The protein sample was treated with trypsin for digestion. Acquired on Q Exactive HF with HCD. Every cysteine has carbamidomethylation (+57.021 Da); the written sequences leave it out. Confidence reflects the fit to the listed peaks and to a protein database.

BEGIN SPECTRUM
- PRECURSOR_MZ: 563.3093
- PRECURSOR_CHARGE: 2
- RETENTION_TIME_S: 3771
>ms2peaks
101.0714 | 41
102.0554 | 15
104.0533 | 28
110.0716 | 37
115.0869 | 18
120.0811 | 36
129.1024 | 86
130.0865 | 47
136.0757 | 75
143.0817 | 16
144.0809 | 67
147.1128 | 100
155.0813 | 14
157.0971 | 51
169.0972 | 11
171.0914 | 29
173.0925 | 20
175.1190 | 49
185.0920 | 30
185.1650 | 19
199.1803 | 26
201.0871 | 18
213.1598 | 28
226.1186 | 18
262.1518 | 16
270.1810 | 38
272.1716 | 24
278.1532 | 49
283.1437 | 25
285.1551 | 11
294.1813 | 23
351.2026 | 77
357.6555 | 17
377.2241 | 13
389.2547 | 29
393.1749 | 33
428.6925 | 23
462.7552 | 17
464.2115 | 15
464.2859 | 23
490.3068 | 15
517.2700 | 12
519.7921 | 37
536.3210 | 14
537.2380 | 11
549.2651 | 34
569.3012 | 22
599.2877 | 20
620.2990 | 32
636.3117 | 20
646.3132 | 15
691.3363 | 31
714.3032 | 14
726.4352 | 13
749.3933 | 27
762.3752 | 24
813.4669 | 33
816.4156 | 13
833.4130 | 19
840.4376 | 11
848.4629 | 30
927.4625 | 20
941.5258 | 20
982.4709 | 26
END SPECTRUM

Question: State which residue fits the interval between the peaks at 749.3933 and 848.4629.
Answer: The gap comes to 99.0696. The residue that fits is valine (V), residue mass 99.0684.

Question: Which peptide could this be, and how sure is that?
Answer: SPQSHVLVMK (prob. 99%)

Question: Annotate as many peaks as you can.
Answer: 101.0714 = immonium Q, 104.0533 = immonium M, 110.0716 = immonium H, 129.1024 = y1-H2O, 130.0865 = y1-NH3, 147.1128 = y1, 157.0971 = a2, 185.0920 = b2, 278.1532 = y2, 285.1551 = a3, 377.2241 = y3, 462.7552 = y8-NH3++, 490.3068 = y4, 519.7921 = y9++, 537.2380 = b5, 636.3117 = b6, 726.4352 = y6, 749.3933 = b7, 813.4669 = y7, 848.4629 = b8, 941.5258 = y8

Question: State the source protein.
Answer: Sodium/potassium-transporting ATPase subunit alpha-2 (ATP1A2, P50993), residues 496 to 505.

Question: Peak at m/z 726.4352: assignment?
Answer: The signal at m/z 726.4352 is annotated y6: the last 6 residues (HVLVMK), charge 1+.